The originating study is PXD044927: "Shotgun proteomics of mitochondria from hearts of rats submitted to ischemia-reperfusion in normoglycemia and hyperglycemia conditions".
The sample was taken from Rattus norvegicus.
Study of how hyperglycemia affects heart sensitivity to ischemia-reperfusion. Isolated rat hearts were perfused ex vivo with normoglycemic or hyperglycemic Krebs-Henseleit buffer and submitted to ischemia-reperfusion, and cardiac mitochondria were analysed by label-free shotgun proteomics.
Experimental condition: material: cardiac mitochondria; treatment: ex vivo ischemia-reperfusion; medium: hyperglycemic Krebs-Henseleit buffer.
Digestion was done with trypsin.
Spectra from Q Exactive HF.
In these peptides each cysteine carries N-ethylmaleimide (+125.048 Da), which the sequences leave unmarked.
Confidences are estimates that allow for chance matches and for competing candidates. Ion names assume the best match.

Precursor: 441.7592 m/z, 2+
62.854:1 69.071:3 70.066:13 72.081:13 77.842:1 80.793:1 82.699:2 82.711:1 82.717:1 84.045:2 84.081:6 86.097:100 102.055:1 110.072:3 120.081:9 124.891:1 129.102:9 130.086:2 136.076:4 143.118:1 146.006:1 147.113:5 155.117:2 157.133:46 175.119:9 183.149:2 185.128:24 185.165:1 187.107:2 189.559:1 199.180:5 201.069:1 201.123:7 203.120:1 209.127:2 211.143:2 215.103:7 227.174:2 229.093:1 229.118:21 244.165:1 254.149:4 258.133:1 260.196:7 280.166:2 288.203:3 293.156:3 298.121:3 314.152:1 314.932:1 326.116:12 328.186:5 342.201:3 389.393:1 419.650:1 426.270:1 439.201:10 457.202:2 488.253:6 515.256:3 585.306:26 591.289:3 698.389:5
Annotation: 147.113: y1 +K, 260.196: y2 +I, 488.253: y3 +C, 585.306: y4 +P, 293.156: y4++, 698.389: y5 +I, 185.128: b2 +AI, 129.102: y1-H2O, 130.086: y1-NH3, 157.133: a2, 183.149: internal-IP-CO, 199.180: internal-II-CO, 211.143: internal-IP, 227.174: internal-II, 298.121: internal-PC-CO, 326.116: internal-PC, 439.201: internal-IPC, 70.066: Imm-P, 84.081: Imm-K-NH3, 86.097: Imm-L/I
Possible peptides:
1. AIIPCIK (0.65)
2. AILPCIK (0.30)
Measured neutral mass: 881.504 Da